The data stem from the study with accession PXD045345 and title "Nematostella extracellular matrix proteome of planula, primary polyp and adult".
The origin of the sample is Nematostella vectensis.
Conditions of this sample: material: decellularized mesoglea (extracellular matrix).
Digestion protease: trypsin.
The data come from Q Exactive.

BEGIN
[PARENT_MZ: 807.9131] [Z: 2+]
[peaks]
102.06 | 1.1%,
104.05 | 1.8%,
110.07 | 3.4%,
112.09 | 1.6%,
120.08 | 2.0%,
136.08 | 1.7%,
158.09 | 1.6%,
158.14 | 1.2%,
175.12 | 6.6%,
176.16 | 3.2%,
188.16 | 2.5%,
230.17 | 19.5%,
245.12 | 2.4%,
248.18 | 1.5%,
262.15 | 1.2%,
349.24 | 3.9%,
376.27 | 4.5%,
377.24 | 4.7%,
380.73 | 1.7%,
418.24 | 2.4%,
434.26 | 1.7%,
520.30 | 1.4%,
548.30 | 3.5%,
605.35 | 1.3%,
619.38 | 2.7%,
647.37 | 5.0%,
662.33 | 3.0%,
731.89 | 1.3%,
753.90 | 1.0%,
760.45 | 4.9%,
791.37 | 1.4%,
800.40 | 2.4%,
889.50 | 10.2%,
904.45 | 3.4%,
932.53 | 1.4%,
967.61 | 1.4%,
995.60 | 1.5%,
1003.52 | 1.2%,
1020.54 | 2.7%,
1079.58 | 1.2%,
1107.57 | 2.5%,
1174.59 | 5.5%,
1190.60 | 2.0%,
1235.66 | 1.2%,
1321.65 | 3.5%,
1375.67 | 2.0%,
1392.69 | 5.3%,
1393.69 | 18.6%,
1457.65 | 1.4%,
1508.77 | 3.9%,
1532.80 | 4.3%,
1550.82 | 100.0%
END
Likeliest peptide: (tmt)-FGNVLEMSM(ox)VSR
Assignment confidence: 0.98
PTMs: a TMT 6/10/11-plex tag on the N-terminus and oxidation on M9
Elemental formula: C66[13C]4H116N17[15N]O21S2
Error: +0.5 ppm
Share of listed intensity explained: 36%
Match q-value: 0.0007
Protein's organism: Nematostella vectensis
Measured neutral mass: 1613.812 Da
What each peak is:
102.06 → E immonium
104.05 → M immonium
112.09 → R-NH3 immonium
120.08 → F immonium
158.09 → y1-NH3
175.12 → y1
230.17 → tag ion
245.12 → y2-NH3
262.15 → y2
349.24 → a1
377.24 → b1
434.26 → b2
520.30 → a3
548.30 → b3
619.38 → a4
647.37 → b4
662.33 → y6-CH4SO
760.45 → b5
791.37 → y7-CH4SO
889.50 → b6
904.45 → y8-CH4SO
1003.52 → y9-CH4SO
1020.54 → b7
1107.57 → b8
1174.59 → y11-CH4SO
1190.60 → b9-CH4SO